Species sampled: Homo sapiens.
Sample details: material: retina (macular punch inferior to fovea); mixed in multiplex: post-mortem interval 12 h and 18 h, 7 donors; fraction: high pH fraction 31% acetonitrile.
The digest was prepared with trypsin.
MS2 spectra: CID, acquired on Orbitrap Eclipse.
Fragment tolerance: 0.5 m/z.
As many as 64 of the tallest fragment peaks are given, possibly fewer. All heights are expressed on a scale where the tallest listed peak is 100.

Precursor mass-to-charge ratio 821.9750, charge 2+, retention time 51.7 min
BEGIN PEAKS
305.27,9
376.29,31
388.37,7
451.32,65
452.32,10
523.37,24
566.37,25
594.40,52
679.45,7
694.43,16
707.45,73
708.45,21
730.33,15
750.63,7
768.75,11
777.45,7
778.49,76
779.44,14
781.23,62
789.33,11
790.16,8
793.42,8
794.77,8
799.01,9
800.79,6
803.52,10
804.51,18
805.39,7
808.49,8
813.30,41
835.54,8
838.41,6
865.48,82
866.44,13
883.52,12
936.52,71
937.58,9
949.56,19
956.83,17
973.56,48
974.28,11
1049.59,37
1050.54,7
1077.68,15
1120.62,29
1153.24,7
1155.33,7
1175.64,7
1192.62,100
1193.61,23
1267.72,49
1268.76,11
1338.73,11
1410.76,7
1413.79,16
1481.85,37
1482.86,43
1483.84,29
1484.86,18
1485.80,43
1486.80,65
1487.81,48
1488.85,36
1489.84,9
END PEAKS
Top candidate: [TMTpro]-AFALAGNQDK[TMTpro]
Certainty: 0.99
Other contenders: none
Mods: a TMTpro tag on the N-terminus and a TMTpro tag on K10; Calculated mass: 1641.9336 Da; Bonds covered: 9 of 9; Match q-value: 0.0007; Protein's organism: Homo sapiens; Observed mass: 1641.935 Da; Specificity: one end was not made by the enzyme; Order taken from the database: none
Matched peaks: {"376.29": "b(1)", "451.32": "y(1)", "452.32": "y(1) 13C", "523.37": "b(2)", "566.37": "y(2) or a(3)", "594.40": "b(3)", "679.45": "a(4)", "694.43": "y(3)", "707.45": "b(4)", "708.45": "b(4) 13C", "750.63": "a(5)", "778.49": "b(5)", "779.44": "b(5) 13C", "808.49": "y(4)", "813.30": "prec-H2O++", "835.54": "b(6)", "865.48": "y(5)", "866.44": "y(5) 13C", "936.52": "y(6)", "937.58": "y(6) 13C", "949.56": "b(7)", "1049.59": "y(7)", "1050.54": "y(7) 13C", "1077.68": "b(8)", "1120.62": "y(8)", "1175.64": "b(9)-NH3", "1192.62": "b(9)", "1193.61": "b(9) 13C", "1267.72": "y(9)", "1268.76": "y(9) 13C"}